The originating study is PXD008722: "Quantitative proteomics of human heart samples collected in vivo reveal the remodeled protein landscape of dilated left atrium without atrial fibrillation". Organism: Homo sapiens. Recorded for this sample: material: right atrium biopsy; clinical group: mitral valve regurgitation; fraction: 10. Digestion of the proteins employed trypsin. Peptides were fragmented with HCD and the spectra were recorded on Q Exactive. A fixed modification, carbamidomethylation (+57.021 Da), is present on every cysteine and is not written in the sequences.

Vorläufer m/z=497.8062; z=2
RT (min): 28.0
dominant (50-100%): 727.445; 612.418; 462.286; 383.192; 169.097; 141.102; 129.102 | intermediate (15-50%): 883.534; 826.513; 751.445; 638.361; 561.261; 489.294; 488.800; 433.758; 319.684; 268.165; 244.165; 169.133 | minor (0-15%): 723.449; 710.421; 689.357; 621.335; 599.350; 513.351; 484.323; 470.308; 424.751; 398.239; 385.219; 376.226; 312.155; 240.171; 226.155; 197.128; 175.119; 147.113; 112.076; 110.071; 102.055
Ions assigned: none made
Matches: no peptide assigned